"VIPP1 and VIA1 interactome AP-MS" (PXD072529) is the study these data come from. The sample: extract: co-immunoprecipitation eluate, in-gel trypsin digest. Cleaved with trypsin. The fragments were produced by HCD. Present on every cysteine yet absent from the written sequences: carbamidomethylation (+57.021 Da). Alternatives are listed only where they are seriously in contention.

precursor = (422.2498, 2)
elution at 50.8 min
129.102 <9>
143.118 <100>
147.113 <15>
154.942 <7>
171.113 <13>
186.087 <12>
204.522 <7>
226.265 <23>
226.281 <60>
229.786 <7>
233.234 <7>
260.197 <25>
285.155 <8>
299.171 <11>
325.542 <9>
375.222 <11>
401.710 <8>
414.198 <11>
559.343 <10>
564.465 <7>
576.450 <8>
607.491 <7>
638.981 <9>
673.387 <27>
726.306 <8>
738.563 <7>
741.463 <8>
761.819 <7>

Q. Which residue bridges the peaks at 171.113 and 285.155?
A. Gap 114.042: asparagine (N), residue mass 114.043.

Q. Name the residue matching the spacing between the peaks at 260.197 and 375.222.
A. The step is 115.025; aspartate (D) has residue mass 115.027 and matches it.

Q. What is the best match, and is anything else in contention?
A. GINAIDIK
Confidence: almost certain

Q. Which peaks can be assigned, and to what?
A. y1-18 129.102 | a2 143.118 | y1 147.113 | b2 171.113 | internal NA 186.087 | y2 260.197 | b3 285.155 | internal INA 299.171 | y3 375.222 | internal NAID 414.198 | y5 559.343 | y6 673.387

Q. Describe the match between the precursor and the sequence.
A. Calculation gives m/z 422.2504, hence an error of -1.3 ppm.

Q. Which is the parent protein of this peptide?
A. Bacterial surface antigen (D15) domain-containing protein (CHLRE_03g175200v5, A8IE32, Chlamydomonas reinhardtii), residues 245 to 252.

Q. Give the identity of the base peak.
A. m/z 143.118 = a2; the first 2 residues (GI), charge 1+, minus CO.

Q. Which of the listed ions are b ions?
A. b2 and b3.